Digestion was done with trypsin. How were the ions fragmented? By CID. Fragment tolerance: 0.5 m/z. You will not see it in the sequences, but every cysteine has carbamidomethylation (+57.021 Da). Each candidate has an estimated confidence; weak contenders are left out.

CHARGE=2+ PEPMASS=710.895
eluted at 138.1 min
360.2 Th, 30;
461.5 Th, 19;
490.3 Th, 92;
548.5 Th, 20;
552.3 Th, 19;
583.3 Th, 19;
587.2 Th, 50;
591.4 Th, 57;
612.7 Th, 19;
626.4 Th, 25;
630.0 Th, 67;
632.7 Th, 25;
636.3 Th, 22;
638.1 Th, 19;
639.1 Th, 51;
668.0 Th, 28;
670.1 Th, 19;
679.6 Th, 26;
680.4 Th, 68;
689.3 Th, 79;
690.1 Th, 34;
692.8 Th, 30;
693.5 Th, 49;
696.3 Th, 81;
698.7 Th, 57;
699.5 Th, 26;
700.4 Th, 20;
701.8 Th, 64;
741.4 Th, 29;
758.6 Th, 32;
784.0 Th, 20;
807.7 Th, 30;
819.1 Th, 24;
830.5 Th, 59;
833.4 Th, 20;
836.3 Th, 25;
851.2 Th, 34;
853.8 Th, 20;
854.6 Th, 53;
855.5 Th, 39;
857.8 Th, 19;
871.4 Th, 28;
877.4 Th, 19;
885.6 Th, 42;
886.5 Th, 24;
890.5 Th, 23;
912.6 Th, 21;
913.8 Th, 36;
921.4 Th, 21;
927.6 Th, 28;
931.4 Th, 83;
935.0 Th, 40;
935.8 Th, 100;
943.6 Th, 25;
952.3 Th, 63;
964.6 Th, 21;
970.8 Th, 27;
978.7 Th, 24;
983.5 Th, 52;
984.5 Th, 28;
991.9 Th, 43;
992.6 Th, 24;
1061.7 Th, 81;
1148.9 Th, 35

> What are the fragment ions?
* 490.3 = y4
* 591.4 = y5 +T
* 964.6 = y8 +IFL
* 1061.7 = y9 +P
* 1148.9 = y10 +S
* 639.1 = y11^2+ +Q
* 360.2 = b3 +[Carbamyl]-TQS
* 830.5 = b7
* 552.3 = b5-H2O
* 701.8 = p-H2O^2+

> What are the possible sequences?
1. [Carbamyl]-TQSPIFLTPVFK: highly likely

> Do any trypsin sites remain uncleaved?
No, none.

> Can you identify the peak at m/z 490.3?
Assignment for m/z 490.3: y4, i.e. the last 4 residues (PVFK), charge 1+.

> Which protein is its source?
Putative mannose-6-phosphate isomerase YvyI (yvyI, P39841), residues 2 to 13.